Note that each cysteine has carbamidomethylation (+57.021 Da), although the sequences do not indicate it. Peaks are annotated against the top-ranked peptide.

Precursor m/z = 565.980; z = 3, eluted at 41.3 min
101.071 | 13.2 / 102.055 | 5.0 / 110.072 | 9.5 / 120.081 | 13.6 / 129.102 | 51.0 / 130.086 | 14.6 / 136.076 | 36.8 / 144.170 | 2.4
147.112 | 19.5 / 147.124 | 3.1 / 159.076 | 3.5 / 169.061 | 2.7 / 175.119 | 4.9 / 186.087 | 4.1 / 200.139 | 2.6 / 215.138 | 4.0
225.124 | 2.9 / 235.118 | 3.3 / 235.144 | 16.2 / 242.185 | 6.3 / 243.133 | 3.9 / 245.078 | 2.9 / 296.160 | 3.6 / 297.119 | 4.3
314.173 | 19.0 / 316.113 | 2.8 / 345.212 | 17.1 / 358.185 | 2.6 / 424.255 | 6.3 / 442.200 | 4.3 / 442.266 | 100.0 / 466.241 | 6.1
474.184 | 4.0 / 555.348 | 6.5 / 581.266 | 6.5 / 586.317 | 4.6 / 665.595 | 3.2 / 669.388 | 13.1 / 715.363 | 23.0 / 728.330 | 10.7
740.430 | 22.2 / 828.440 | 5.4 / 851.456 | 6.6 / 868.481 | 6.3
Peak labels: 147.112 = y1 +K; 345.212 = y3 +PT; 442.266 = y4 +P; 555.348 = y5 +L; 669.388 = y6 +N; 740.430 = y7 +A; 868.481 = y8 +Q; 242.185 = b2 +LK; 586.317 = b6; 715.363 = b7 +E; 358.185 = b7 2+; 828.440 = b8 +L; 129.102 = y1-H2O; 130.086 = y1-NH3; 424.255 = y4-H2O; 851.456 = y8-NH3; 159.076 = internal-SA; 186.087 = internal-AN; 215.138 = internal-EL-CO; 225.124 = internal-EL-H2O; 243.133 = internal-EL; 245.078 = internal-DE; 296.160 = internal-PPT; 316.113 = internal-ADE; 101.071 = immonium Q; 102.055 = immonium E
Call: LKSAADELQANLPPTK [99%]
Share of listed intensity explained: 70%
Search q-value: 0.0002
Protein match: Peroxisomal trans-2-enoyl-CoA reductase (PECR, Q9BY49)
Residues: 55-70
Organism: Homo sapiens
Order taken from the database: L1-K2, S3-D6, P14-T15

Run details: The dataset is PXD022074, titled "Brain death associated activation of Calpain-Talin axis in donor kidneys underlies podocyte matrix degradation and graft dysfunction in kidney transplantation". The material is from Homo sapiens. Recorded for this sample: run type: fraction series; material: kidney cortex biopsy, pooled; fraction: gel slice 17. Digestion protease: trypsin. The data come from Q Exactive HF.